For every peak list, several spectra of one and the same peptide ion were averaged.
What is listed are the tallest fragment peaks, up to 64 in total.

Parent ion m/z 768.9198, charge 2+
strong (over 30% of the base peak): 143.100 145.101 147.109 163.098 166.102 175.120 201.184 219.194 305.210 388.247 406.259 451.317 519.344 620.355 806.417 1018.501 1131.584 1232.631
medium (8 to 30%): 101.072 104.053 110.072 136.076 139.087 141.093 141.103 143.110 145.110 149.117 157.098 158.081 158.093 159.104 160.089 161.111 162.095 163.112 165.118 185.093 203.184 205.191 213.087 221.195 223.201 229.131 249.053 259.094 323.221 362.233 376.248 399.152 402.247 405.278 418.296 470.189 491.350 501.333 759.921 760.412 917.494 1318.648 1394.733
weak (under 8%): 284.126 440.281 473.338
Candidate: (itraq8)-TLPDADAFGVAR [very strong, 99%]
Formula: C61[13C]7H109N18[15N]O21
Intensity explained: 35%
Bonds covered: 6 of 11
Organism: Escherichia coli
Residues whose order the peaks leave open: P3-D4, A5-D6, A7-F8, G9-A11
Fragment matches: {"175.120": "y1", "620.355": "y6", "1018.501": "y10", "406.259": "b1", "806.417": "y8", "519.344": "b2", "305.210": "whole tag", "1131.584": "y11", "399.152": "int(PDAD)", "501.333": "b2-H2O", "491.350": "a2", "158.093": "y1-NH3", "759.921": "precursor-H2O 2+", "917.494": "b6", "229.131": "y2-NH3", "760.412": "precursor-NH3 2+", "470.189": "int(PDADA)", "402.247": "y4", "284.126": "int(PDA)"}

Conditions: Origin (species): Escherichia coli. The fragments were produced by HCD.